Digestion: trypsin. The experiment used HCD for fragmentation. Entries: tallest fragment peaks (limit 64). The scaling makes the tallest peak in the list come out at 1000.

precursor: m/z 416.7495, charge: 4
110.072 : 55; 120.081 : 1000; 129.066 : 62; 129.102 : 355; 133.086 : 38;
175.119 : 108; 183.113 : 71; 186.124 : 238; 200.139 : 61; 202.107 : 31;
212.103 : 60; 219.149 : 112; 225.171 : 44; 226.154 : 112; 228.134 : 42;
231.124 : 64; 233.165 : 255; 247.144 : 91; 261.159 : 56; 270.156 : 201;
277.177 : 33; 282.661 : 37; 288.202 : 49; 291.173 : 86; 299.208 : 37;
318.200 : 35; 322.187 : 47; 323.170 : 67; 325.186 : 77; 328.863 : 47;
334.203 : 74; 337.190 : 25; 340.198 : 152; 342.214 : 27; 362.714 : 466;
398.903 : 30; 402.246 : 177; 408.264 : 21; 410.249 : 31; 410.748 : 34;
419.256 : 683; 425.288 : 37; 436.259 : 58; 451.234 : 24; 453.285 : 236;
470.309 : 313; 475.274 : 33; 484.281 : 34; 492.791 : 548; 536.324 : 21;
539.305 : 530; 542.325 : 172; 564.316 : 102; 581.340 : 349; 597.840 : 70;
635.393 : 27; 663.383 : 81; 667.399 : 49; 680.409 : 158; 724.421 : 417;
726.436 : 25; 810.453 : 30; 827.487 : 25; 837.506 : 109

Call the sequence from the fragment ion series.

Neutral precursor mass: 1662.969 Da, from m/z 416.7495 at charge 4+.

We read the y series from the C-terminus, starting from water plus a proton (19.018):
y1 175.119: +156.101 = R
y2 288.202: +113.083 = L/I
y3 402.246: +114.044 = N
y4 539.305: +137.059 = H
y5 667.399: +128.094 = K
y6 724.421: +57.022 = G
y7 837.506: +113.085 = L/I
From the final y ion to the whole peptide (MH+): 826.47 = unidentified residues

Stepping through the b ions from the N-terminus, beginning from a proton (1.007):
b2 226.154: +225.147 = possibly K + P (order not shown)
b3 340.198: +114.044 = N
b4 453.285: +113.087 = L/I
b5 581.340: +128.055 = Q
b6 680.409: +99.069 = V

The complement of y 837.506 lies 147.07 from b 680.409: F

Sequence with mass gaps: [225.147]NLQVFLGKHNLR. I and L are not distinguished.

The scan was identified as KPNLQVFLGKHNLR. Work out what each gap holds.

225.147 = KP (calculated 225.148)
Its calculated mass is 1662.968 Da, and the precursor gives 1662.969.

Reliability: 0.99
Labelled peaks: 120.081 is immonium F, 419.256 is y7^2, 492.791 is y8^2, 539.305 is y4, 362.714 is y6^2, 724.421 is y6, 581.340 is b5, 233.165 is internal FL-28, 186.124 is internal GK, 453.285 is b4, 270.156 is y4^2, 402.246 is y3, 542.325 is y9^2, 680.409 is b6, 340.198 is b3, 226.154 is b2, 219.149 is internal VF-28, 837.506 is y7, 175.119 is y1, 564.316 is b5-17, 247.144 is internal VF, 291.173 is b5^2, 663.383 is b6-17, 325.186 is internal PNL, 334.203 is y5^2, 597.840 is y10-17^2, 323.170 is b3-17, 200.139 is internal NL-28, 212.103 is internal PN, 436.259 is b4-17, 261.159 is internal FL, 110.072 is immonium H, 667.399 is y5, 288.202 is y2, 328.863 is y8^3, 322.187 is b3-18, 228.134 is internal NL, 425.288 is a4, 282.661 is b5-17^2, 299.208 is internal LGK, 484.281 is y8-17^2, 810.453 is b7-17